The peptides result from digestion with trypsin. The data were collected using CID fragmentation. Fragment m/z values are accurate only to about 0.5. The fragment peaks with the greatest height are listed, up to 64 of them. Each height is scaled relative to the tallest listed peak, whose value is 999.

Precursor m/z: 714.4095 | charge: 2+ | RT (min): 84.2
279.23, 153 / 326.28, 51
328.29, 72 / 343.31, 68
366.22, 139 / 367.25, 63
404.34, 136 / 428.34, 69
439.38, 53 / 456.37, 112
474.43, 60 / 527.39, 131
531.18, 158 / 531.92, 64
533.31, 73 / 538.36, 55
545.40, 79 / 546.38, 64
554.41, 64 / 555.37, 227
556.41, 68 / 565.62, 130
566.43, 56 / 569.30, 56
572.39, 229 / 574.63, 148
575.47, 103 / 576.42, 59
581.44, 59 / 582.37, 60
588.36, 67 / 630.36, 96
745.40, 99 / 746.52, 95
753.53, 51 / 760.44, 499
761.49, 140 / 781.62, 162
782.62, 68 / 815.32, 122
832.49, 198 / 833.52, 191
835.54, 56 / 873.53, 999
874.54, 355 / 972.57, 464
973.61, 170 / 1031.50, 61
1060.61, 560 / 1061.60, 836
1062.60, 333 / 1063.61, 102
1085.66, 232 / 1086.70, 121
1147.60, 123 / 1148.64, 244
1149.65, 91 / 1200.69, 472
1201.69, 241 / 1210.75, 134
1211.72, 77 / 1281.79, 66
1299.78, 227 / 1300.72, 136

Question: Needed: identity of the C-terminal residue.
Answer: K, that is, lysine.

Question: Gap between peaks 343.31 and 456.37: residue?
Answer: That is a gap of 113.06, so it matches leucine or isoleucine (L/I) (residue mass 113.08).

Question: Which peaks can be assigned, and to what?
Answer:
326.28	b(3)-NH3
343.31	b(3)
404.34	y(4)
428.34	a(4)
439.38	b(4)-NH3
456.37	b(4)
527.39	a(5)
533.31	y(5)
538.36	b(5)-NH3
555.37	b(5)
556.41	b(5) isotope
630.36	y(6)-NH3
753.53	a(7)
760.44	y(7)
761.49	y(7) isotope
781.62	b(7)
782.62	b(7) isotope
873.53	y(8)
874.54	y(8) isotope
972.57	y(9)
973.61	y(9) isotope
1085.66	y(10)
1086.70	y(10) isotope
1200.69	y(11)
1201.69	y(11) isotope
1210.75	b(11)
1211.72	b(11) isotope
1299.78	y(12)
1300.72	y(12) isotope

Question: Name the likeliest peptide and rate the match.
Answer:
#1 KVDLVLINEGEAK (0.99)

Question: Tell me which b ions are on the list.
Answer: b3, b4, b5, b7 and b11.